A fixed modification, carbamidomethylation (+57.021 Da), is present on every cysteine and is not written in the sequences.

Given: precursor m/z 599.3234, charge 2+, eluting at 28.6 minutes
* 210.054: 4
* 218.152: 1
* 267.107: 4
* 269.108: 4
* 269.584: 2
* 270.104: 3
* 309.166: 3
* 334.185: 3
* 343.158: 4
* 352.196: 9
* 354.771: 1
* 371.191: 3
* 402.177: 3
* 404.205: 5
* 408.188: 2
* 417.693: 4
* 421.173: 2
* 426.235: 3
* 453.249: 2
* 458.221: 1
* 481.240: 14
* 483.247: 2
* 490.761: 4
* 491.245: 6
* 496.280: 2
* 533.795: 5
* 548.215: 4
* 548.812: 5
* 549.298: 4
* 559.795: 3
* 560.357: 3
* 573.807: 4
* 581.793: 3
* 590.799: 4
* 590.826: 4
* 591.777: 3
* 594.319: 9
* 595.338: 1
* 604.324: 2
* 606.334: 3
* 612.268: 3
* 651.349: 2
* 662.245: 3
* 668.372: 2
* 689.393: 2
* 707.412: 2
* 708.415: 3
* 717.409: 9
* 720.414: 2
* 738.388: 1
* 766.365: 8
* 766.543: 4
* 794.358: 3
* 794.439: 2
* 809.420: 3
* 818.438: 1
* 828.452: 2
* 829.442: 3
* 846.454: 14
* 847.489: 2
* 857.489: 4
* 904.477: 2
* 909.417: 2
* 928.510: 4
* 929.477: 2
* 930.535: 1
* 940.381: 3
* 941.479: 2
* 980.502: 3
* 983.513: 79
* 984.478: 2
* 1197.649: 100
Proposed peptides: {"TIHELISADAK": "very likely"}
Error: -6.6 ppm | Intensity explained: 65% | Bonds covered: 8 of 10 | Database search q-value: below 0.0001
Explained peaks: y2 (218.152) | y5 (491.245) | y6 (604.324) | y7 (717.409) | y8 (846.454) | y9 (983.513) | y10^2+ (548.812) | b3 (352.196) | b4 (481.240) | b5 (594.319) | b6 (707.412) | b7 (794.439) | b9 (980.502) | b9^2+ (490.761) | y8-H2O (828.452) | y8-NH3 (829.442) | y9-H2O^2+ (483.247) | b3-H2O (334.185) | b6-H2O (689.393) | p (1197.649) | internal HE (267.107)

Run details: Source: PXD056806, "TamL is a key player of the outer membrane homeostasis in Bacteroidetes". Source organism: Flavobacterium johnsoniae. Conditions of this sample: medium: CYE medium. Proteolysis was carried out with trypsin. The measurements were made on timsTOF Pro.